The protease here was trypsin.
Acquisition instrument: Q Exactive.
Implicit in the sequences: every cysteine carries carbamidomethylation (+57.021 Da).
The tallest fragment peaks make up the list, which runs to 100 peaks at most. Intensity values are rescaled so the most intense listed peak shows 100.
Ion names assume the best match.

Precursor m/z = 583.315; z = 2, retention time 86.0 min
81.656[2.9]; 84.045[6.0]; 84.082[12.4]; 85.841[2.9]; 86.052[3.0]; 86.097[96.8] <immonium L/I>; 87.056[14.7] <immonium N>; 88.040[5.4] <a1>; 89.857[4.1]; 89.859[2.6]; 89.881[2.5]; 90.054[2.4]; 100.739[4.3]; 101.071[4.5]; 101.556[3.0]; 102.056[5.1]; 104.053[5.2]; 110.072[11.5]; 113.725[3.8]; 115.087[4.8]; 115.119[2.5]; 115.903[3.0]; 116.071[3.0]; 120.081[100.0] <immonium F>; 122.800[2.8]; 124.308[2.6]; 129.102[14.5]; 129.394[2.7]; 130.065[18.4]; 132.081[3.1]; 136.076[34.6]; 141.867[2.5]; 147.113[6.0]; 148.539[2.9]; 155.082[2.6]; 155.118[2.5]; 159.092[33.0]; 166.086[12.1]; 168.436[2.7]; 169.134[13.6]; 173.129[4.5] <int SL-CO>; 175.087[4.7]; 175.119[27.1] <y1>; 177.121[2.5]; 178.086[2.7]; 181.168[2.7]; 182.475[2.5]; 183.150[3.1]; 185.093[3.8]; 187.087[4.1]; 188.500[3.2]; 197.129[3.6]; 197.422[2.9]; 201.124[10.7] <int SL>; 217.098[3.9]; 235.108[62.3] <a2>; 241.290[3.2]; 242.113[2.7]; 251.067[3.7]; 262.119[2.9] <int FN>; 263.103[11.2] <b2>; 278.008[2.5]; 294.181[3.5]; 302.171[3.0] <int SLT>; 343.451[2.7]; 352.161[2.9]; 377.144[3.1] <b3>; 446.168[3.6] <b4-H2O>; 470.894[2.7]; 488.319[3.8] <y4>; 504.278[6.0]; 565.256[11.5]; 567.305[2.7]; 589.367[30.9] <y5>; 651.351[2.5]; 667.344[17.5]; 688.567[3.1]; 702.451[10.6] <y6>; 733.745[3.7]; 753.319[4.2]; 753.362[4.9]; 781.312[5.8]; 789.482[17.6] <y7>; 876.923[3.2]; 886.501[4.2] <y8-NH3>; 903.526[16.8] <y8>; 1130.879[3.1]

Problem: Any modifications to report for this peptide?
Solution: None.

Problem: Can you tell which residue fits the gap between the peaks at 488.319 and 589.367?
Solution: The step is 101.048; threonine (T) has residue mass 101.048 and matches it.

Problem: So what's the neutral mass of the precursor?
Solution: Subtract 1.00728 from the m/z and multiply the result by 2: 1164.615 Da.

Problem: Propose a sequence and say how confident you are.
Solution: DFNSLTSILR [very strong, 99%]

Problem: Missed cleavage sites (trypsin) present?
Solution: None present.